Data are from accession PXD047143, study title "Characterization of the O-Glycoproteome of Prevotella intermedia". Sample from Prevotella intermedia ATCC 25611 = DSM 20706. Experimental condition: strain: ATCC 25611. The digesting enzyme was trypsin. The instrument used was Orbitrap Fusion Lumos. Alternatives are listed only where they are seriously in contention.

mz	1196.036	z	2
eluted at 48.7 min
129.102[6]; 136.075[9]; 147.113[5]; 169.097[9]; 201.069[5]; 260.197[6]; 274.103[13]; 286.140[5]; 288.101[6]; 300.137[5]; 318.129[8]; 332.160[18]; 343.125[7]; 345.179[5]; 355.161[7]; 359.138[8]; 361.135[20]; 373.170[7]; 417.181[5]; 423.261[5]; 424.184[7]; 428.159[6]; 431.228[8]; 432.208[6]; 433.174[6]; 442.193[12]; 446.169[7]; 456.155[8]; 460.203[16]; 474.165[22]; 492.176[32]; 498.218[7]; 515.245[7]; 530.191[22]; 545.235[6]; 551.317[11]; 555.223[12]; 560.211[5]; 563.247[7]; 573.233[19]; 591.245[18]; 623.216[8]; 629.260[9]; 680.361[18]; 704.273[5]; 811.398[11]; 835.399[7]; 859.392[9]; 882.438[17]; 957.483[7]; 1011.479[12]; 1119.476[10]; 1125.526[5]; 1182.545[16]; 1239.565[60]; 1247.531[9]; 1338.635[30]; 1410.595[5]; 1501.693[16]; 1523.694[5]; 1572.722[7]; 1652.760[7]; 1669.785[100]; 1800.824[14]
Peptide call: MSSADVMPAYVGGNEAMEQYLK
ID confidence: 0.99
Alternatives: none found
Explained intensity: 74% | Backbone bonds with an ion: 17 of 21 | Stretches of unproven order: M1-D5
Fragment matches:
129.102[6] y1-H2O; 136.075[9] imm. Y; 147.113[5] y1; 169.097[9] int(PA); 201.069[5] b2-H2O; 260.197[6] y2; 274.103[13] int(SAD); 286.140[5] int(ADV); 288.101[6] b3-H2O; 300.137[5] int(MPA); 318.129[8] n/a; 332.160[18] int(PAY); 343.125[7] n/a; 345.179[5] n/a; 355.161[7] n/a; 359.138[8] b4-H2O; 361.135[20] int(SSAD); 373.170[7] int(SADV); 417.181[5] int(ADVM); 423.261[5] y3; 424.184[7] n/a; 428.159[6] n/a; 431.228[8] int(PAYV); 432.208[6] n/a; 433.174[6] n/a; 442.193[12] n/a; 446.169[7] int(NEAM); 456.155[8] n/a; 460.203[16] n/a; 474.165[22] b5-H2O; 492.176[32] b5; 498.218[7] n/a; 515.245[7] n/a; 530.191[22] n/a; 545.235[6] n/a; 551.317[11] y4; 555.223[12] n/a; 560.211[5] n/a; 563.247[7] a6; 573.233[19] b6-H2O; 591.245[18] b6; 623.216[8] n/a; 629.260[9] n/a; 680.361[18] y5; 704.273[5] b7-H2O; 811.398[11] y6; 835.399[7] y15 2+; 859.392[9] n/a; 882.438[17] y7; 957.483[7] n/a; 1011.479[12] y8; 1119.476[10] n/a; 1125.526[5] y9; 1182.545[16] y10; 1239.565[60] y11; 1247.531[9] n/a; 1338.635[30] y12; 1410.595[5] n/a; 1501.693[16] y13; 1523.694[5] n/a; 1572.722[7] y14; 1652.760[7] y15-NH3; 1669.785[100] y15; 1800.824[14] y16